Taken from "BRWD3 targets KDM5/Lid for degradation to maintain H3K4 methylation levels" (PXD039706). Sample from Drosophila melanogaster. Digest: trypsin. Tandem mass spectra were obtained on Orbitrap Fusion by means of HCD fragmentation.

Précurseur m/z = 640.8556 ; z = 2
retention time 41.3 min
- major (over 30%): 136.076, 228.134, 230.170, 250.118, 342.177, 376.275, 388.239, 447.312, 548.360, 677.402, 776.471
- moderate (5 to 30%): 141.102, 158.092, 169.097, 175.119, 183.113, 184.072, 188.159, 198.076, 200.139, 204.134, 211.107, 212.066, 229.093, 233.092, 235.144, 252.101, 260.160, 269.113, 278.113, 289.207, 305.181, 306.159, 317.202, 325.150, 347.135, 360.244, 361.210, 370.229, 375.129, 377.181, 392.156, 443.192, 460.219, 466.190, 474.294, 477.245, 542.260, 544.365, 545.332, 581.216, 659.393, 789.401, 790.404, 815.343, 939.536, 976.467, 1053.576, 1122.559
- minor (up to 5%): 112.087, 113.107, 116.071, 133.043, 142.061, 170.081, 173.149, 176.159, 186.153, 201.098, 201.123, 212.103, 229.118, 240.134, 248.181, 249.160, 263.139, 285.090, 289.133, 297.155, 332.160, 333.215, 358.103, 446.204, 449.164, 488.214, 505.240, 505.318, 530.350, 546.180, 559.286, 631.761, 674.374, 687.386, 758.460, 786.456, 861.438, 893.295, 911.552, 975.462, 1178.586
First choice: LNNYVETAK(tmt) (99%)
PTMs: a TMT 6/10/11-plex tag on K9; Error: -0.7 ppm; Observed mass: 1279.697 Da; Order not shown by the fragments: L1-N2
Annotated peaks: imm Y 136.08, a(2) 200.14, int(NN-CO) 201.10, int(VE-CO) 201.12, b(2)-NH3 211.11, b(2) 228.13, int(NN) 229.09, int(VE) 229.12, intact tag 230.17, int(YV-CO) 235.14, int(NY-CO) 250.12, int(YV) 263.14, int(NY) 278.11, b(3)-NH3 325.15, b(3) 342.18, y(1) 376.28, int(NYV) 377.18, int(NNY) 392.16, y(2) 447.31, a(4) 477.25, b(4)-NH3 488.21, b(4) 505.24, y(3)-H2O 530.35, y(3) 548.36, y(4)-H2O 659.39, y(4) 677.40, y(5)-H2O 758.46, y(5) 776.47, y(6) 939.54, y(7) 1053.58